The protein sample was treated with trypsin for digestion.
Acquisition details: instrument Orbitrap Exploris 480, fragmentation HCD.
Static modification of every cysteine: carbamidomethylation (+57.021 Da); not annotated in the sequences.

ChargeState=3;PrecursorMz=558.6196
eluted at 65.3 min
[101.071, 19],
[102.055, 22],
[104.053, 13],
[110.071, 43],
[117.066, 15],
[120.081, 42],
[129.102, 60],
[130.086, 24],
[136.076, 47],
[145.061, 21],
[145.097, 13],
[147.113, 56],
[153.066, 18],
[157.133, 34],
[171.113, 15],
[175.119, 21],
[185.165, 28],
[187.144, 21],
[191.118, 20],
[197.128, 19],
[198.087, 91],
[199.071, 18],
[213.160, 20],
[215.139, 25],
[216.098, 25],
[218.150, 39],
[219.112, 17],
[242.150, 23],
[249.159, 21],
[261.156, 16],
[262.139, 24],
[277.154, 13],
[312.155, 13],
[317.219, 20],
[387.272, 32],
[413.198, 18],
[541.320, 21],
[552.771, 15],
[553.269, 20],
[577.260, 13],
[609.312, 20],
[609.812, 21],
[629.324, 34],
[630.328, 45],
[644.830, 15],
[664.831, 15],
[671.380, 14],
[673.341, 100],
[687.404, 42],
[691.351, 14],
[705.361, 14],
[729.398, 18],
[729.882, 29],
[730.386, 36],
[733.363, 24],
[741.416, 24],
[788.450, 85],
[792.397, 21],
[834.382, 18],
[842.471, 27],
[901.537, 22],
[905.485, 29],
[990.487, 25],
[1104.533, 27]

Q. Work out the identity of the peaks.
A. 147.113 -> y1 +K; 262.139 -> y2 +D; 577.260 -> y4 +WE; 705.361 -> y5 +K; 990.487 -> y8 +GVE; 1104.533 -> y9 +N; 552.771 -> y9^2; 609.312 -> y10^2 +L; 644.830 -> y11^2 +A; 673.341 -> y12^2 +G; 729.882 -> y13^2 +L; 145.061 -> b2 +GS; 216.098 -> b3 +A; 129.102 -> y1-H2O; 130.086 -> y1-NH3; 664.831 -> y12-NH3^2; 198.087 -> b3-H2O; 117.066 -> a2; 242.150 -> int ALG; 102.055 -> Imm-E; 553.269 -> y9^2 13C; 609.812 -> y10^2 13C; 730.386 -> y13^2 13C

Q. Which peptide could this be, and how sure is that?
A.
- GSALGALNGVEKWEDK, probability 0.99

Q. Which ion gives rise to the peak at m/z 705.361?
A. The peak at m/z 705.361 is y5: the last 5 residues (KWEDK), charge 1+.